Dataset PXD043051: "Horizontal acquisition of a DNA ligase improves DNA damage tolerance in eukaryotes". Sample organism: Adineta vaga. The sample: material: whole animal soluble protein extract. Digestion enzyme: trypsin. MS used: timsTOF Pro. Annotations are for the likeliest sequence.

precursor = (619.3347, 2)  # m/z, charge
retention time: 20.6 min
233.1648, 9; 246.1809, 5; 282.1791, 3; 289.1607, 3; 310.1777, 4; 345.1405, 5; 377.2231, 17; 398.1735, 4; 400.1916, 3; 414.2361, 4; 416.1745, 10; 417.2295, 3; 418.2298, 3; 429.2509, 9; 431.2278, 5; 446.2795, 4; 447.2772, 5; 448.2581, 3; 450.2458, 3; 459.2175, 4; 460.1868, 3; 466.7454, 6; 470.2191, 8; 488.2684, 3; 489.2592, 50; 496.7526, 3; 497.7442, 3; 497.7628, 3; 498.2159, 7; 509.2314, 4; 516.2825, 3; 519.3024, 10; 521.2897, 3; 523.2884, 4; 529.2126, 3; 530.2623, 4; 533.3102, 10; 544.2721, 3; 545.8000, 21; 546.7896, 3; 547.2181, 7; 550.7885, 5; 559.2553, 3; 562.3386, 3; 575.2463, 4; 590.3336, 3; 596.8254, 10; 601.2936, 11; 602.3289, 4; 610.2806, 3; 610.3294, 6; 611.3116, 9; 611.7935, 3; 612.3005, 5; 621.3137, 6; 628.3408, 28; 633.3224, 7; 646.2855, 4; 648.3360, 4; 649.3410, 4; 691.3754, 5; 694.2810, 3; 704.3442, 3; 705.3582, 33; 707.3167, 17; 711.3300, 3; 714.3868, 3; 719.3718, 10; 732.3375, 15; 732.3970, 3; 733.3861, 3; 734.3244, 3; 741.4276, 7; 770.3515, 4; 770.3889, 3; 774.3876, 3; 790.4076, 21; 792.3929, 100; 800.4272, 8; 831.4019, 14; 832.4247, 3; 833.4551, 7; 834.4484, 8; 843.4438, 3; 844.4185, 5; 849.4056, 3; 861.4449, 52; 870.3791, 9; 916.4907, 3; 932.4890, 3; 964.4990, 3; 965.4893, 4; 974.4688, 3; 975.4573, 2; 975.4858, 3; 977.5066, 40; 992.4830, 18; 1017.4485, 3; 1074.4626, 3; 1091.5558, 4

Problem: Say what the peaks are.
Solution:
246.1809 → y2
377.2231 → y3
448.2581 → y4
519.3024 → y5
648.3360 → y6
705.3582 → y7
792.3929 → y8
977.5066 → y9
489.2592 → y9²⁺
545.8000 → y10²⁺
446.2795 → b3
533.3102 → b4
590.3336 → b5
719.3718 → b6
790.4076 → b7
861.4449 → b8
431.2278 → b8²⁺
992.4830 → b9
496.7526 → b9²⁺
1091.5558 → b10
774.3876 → y8-H2O
429.2509 → b3-NH3
516.2825 → b4-NH3
843.4438 → b8-H2O
844.4185 → b8-NH3
974.4688 → b9-H2O
975.4573 → b9-NH3
233.1648 → a2
562.3386 → a5
691.3754 → a6
833.4551 → a8
964.4990 → a9
610.3294 → parent-H2O²⁺
345.1405 → internal-SGEA
459.2175 → internal-K(cam)SGE

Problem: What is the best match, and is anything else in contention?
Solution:
1) FLK(cam)SGEAAMVK: highly likely, 90%

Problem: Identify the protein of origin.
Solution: Tr-type G domain-containing protein (XAT740_LOCUS4815, A0A813VIK8, Adineta ricciae), residues 404 to 414 (shared; other genes: 22).